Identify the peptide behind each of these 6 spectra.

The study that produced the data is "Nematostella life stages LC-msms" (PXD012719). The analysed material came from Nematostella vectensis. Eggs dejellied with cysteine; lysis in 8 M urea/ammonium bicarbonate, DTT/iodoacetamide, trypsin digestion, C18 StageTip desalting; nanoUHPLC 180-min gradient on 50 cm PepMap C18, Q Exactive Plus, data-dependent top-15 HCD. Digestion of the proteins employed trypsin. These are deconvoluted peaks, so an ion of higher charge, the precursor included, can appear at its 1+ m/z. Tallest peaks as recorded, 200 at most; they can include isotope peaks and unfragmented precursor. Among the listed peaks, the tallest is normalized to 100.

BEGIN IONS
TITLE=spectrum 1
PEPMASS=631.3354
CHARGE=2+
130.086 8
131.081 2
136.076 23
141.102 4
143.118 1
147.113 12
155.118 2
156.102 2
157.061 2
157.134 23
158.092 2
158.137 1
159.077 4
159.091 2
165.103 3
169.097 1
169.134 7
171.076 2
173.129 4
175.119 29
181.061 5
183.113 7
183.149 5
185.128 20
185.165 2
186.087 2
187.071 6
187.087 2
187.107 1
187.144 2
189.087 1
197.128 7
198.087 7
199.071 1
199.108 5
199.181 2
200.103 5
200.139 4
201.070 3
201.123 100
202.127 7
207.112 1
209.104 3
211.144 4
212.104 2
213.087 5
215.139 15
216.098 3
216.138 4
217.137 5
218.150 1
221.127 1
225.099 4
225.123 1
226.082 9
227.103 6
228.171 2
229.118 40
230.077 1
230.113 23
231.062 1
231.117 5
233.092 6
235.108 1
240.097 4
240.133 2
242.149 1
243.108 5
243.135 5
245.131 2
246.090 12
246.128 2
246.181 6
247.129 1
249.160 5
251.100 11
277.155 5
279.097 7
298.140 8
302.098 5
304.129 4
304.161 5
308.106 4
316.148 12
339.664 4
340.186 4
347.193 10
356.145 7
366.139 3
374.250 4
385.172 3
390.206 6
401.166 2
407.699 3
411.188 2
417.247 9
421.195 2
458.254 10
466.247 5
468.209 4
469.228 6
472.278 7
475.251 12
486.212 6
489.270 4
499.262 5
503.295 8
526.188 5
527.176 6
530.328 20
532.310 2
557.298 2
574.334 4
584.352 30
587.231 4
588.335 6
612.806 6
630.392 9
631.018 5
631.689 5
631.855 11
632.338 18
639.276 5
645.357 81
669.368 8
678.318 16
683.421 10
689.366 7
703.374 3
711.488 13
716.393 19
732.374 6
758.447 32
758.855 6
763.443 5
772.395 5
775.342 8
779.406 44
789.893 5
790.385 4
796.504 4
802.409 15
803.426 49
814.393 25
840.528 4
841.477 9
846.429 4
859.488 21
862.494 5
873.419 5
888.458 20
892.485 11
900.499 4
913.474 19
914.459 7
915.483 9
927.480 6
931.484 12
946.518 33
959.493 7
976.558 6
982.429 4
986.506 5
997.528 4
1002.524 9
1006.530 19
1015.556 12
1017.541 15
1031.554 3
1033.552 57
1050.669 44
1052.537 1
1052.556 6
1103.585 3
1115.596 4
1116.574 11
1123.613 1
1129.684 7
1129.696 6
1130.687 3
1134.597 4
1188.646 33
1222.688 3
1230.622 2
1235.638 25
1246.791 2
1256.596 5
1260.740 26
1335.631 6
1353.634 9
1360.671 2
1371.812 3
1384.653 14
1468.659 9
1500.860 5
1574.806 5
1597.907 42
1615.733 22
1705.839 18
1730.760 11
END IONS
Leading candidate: DLSSTLGIQAEK
Confidence: 0.99
Annotation: 130.086 [y(1)-17] | 147.113 [y(1)] | 201.123 [a(2)] | 202.127 [a(2) 13C] | 229.118 [b(2)] | 298.140 [b(3)-18] | 316.148 [b(3)] | 347.193 [y(3)] | 385.172 [b(4)-18] | 475.251 [y(4)] | 588.335 [y(5)] | 645.357 [y(6)] | 758.447 [y(7)] | 841.477 [y(8)-18] | 859.488 [y(8)] | 915.483 [b(9)] | 946.518 [y(9)] | 986.506 [b(10)] | 1033.552 [y(10)]

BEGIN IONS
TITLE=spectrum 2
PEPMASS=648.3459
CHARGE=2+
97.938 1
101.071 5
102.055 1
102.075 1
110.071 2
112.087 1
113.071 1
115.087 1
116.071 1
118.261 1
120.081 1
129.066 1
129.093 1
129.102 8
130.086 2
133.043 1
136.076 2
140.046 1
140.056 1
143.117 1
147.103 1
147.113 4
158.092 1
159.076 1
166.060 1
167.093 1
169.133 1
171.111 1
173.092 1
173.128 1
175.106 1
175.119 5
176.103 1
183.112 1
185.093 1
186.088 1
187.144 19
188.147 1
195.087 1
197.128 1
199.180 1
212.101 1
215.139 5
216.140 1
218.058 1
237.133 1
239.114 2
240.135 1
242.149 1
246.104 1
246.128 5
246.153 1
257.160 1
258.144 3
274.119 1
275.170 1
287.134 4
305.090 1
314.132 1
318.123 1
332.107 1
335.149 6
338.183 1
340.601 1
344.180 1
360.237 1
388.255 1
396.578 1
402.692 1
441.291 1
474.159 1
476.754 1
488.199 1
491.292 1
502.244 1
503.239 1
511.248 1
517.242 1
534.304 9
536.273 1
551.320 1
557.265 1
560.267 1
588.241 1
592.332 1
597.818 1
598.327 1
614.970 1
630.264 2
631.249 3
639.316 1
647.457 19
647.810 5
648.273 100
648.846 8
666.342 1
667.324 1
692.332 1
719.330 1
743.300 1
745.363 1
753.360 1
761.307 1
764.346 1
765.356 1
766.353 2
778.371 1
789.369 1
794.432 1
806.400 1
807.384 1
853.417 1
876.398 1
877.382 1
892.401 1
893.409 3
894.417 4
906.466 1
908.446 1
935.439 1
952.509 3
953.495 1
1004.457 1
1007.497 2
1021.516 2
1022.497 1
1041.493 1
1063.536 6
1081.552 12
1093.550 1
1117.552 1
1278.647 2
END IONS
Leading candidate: TIEGTKDYLQK
Confidence: 0.99
Annotation: 101.071 [immonium Q] | 102.055 [immonium E] | 102.075 [immonium Q 13C] | 129.102 [y(1)-18] | 130.086 [y(1)-17] | 136.076 [immonium Y] | 147.113 [y(1)] | 187.144 [a(2)] | 188.147 [a(2) 13C] | 197.128 [b(2)-18] | 215.139 [b(2)] | 216.140 [b(2) 13C] | 257.160 [y(2)-18] | 258.144 [y(2)-17] | 275.170 [y(2)] | 344.180 [b(3)] | 388.255 [y(3)] | 476.754 [y(8)^2] | 502.244 [b(5)] | 551.320 [y(4)] | 597.818 [y(10)^2] | 666.342 [y(5)] | 745.363 [b(7)] | 794.432 [y(6)] | 908.446 [b(8)] | 952.509 [y(8)] | 1021.516 [b(9)] | 1063.536 [y(9)-18] | 1081.552 [y(9)]

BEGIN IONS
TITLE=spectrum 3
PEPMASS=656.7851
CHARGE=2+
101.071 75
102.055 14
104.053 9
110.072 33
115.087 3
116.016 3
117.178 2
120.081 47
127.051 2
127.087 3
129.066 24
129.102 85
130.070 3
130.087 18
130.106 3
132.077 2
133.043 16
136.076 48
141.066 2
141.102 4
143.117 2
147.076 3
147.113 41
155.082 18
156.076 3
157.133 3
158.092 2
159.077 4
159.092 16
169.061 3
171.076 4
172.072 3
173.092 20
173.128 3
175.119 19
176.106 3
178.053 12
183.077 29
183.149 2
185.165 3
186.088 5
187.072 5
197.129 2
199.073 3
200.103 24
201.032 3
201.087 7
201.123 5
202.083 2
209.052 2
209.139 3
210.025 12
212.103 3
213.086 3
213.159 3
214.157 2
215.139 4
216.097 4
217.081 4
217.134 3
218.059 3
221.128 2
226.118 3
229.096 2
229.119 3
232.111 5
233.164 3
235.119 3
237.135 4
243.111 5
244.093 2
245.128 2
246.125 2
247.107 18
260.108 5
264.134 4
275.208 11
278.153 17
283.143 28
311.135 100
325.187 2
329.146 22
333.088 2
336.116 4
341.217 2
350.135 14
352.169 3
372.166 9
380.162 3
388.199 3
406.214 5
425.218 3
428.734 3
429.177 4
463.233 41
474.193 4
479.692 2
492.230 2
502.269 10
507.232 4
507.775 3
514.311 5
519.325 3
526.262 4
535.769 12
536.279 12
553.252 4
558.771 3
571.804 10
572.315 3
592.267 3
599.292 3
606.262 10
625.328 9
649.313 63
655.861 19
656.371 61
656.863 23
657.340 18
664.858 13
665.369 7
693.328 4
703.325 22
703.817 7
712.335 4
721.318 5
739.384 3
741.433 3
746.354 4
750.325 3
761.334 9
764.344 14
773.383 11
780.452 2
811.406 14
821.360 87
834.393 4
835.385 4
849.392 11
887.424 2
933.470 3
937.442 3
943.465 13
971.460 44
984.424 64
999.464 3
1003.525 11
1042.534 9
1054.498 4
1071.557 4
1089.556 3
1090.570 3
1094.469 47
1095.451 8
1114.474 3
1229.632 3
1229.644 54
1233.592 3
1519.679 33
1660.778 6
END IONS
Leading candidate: EAQYGDWGQMK
Confidence: 0.99
Annotation: 101.071 [immonium Q] | 102.055 [a(1)] | 104.053 [immonium M] | 129.102 [y(1)-18] | 130.087 [y(1)-17] | 130.106 [y(1)-18 13C] | 136.076 [immonium Y] | 147.113 [y(1)] | 158.092 [internal GQ-28] | 159.092 [immonium W] | 173.092 [a(2)] | 183.077 [b(2)-18] | 186.088 [internal GQ] | 200.103 [internal AQ] | 201.087 [b(2)] | 232.111 [internal QM-28] | 260.108 [internal QM] | 278.153 [y(2)] | 311.135 [b(3)-18] | 329.146 [b(3)] | 336.116 [internal YGD] | 372.166 [internal WGQ] | 388.199 [y(3)-18] | 406.214 [y(3)] | 463.233 [y(4)] | 592.267 [y(10)^2] | 649.313 [y(5)] | 764.344 [y(6)] | 821.360 [y(7)] | 984.424 [y(8)] | 1094.469 [y(9)-18] | 1095.451 [y(9)-17]

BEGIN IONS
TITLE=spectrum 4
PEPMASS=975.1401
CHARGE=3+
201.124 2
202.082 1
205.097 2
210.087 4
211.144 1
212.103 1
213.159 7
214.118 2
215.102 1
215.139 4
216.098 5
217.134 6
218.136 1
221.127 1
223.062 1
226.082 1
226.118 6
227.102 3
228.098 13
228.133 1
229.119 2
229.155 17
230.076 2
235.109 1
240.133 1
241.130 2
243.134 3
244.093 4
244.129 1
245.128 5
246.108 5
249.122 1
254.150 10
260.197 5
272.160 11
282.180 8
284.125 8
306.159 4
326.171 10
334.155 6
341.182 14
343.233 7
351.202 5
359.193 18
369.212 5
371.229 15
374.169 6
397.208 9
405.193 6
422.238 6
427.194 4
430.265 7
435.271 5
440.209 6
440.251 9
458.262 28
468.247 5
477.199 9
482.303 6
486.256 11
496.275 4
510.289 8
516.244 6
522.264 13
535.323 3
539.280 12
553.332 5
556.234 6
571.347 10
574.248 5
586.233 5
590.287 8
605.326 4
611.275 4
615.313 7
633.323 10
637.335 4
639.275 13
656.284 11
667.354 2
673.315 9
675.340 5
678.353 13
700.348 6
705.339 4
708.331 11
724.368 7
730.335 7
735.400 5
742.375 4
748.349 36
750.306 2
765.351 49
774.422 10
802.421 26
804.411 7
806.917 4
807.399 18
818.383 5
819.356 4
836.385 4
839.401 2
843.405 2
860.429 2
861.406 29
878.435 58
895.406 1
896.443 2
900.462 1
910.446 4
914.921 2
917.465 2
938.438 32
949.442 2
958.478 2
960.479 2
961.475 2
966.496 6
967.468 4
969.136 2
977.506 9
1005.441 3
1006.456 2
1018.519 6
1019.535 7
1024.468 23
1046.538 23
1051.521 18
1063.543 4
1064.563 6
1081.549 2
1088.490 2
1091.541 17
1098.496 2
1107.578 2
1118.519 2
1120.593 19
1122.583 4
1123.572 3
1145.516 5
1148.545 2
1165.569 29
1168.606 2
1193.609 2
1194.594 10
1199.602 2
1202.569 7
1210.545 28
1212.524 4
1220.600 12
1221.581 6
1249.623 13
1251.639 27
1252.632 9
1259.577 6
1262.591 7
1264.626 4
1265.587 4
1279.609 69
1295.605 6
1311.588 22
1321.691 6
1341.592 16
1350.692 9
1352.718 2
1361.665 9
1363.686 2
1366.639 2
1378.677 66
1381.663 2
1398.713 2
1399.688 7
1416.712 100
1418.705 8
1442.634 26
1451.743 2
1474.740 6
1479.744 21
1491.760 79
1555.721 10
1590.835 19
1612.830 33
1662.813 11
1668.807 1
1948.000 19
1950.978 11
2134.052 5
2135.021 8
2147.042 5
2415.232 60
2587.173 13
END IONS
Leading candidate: ASNTAEVYFDNVPVPVENVLGGEGNGFK
Confidence: 0.90
Annotation: 226.082 [internal GGE-18] | 228.133 [internal LGG] | 244.093 [internal GGE] | 326.171 [internal PVE] | 351.202 [y(3)] | 374.169 [b(4)] | 427.194 [b(5)-18] | 522.264 [y(5)] | 539.280 [internal PVENV] | 556.234 [b(6)-18] | 574.248 [b(6)] | 656.284 [b(7)-17] | 673.315 [b(7)] | 700.348 [y(14)-17^2] | 708.331 [y(7)] | 765.351 [y(8)] | 806.917 [y(16)^2] | 819.356 [b(8)-17] | 836.385 [b(8)] | 860.429 [y(9)-18] | 861.406 [y(9)-17] | 878.435 [y(9)] | 960.479 [y(10)-17] | 961.475 [y(10)-17 13C] | 969.136 [p-18^3] | 977.506 [y(10)] | 1091.541 [y(11)] | 1202.569 [y(12)-18] | 1212.524 [b(11)] | 1220.600 [y(12)] | 1311.588 [b(12)] | 1398.713 [y(14)-18] | 1399.688 [y(14)-17] | 1416.712 [y(14)] | 1612.830 [y(16)]

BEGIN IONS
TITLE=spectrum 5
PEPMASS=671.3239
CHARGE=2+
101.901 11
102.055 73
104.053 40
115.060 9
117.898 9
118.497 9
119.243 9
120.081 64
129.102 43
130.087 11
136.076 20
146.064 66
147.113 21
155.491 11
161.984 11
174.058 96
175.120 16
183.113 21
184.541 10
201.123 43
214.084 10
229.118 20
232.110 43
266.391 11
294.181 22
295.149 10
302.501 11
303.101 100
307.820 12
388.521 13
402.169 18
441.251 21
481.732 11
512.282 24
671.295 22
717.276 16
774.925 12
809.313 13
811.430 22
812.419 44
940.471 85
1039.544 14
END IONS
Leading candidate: (ac)-MEVEDALAFFK
Confidence: 0.99
Annotation: 102.055 [immonium E] | 104.053 [immonium M] | 120.081 [immonium F] | 129.102 [y(1)-18] | 130.087 [y(1)-17] | 146.064 [a(1)] | 147.113 [y(1)] | 174.058 [b(1)] | 201.123 [internal EV-28] | 229.118 [internal EV] | 294.181 [y(2)] | 303.101 [b(2)] | 402.169 [b(3)] | 441.251 [y(3)] | 512.282 [y(4)] | 717.276 [b(6)] | 811.430 [y(7)] | 940.471 [y(8)] | 1039.544 [y(9)]

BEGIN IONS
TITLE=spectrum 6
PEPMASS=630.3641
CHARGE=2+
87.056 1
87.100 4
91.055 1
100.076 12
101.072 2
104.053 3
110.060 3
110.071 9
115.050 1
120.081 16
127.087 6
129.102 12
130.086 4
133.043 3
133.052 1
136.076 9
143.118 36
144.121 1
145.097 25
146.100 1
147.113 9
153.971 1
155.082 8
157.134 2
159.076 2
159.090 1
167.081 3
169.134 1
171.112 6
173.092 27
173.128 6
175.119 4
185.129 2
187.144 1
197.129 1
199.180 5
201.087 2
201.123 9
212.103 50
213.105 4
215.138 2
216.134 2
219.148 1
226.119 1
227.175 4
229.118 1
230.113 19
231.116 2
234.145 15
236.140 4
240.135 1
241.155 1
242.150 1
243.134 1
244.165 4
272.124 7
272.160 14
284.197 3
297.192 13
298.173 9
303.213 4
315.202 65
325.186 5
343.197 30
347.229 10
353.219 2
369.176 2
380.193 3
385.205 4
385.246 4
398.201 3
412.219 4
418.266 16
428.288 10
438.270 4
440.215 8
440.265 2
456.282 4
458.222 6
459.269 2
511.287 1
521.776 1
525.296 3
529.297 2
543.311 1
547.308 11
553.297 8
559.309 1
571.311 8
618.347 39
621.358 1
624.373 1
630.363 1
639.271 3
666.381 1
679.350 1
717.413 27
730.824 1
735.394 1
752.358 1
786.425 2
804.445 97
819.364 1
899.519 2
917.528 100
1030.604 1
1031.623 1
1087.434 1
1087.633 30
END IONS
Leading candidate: ATGILSVAEALSK
Confidence: 0.99
Annotation: 129.102 [y(1)-18] | 130.086 [y(1)-17] | 143.118 [internal GI-28] | 144.121 [internal GI-28 13C] | 145.097 [a(2)] | 146.100 [a(2) 13C] | 147.113 [y(1)] | 155.082 [b(2)-18] | 157.134 [internal AL-28] | 159.076 [internal TG] | 171.112 [internal GI] | 173.092 [b(2)] | 173.128 [internal LS-28] | 185.129 [internal AL] | 199.180 [internal IL-28] | 201.087 [internal AE] | 201.123 [internal LS] | 212.103 [b(3)-18] | 213.105 [b(3)-18 13C] | 216.134 [y(2)-18] | 227.175 [internal IL] | 230.113 [b(3)] | 231.116 [b(3) 13C] | 234.145 [y(2)] | 272.124 [internal AEA] | 272.160 [internal TGI] | 284.197 [internal GIL] | 315.202 [a(4)] | 325.186 [b(4)-18] | 343.197 [b(4)] | 347.229 [y(3)] | 385.205 [internal AEAL] | 385.246 [internal TGIL] | 418.266 [y(4)] | 428.288 [a(5)] | 438.270 [b(5)-18] | 456.282 [b(5)] | 459.269 [y(9)^2] | 529.297 [y(5)-18] | 543.311 [b(6)] | 547.308 [y(5)] | 618.347 [y(6)] | 621.358 [p-18^2] | 624.373 [b(7)-18] | 630.363 [p^2] | 717.413 [y(7)] | 804.445 [y(8)] | 899.519 [y(9)-18] | 917.528 [y(9)] | 1030.604 [y(10)] | 1087.633 [y(11)]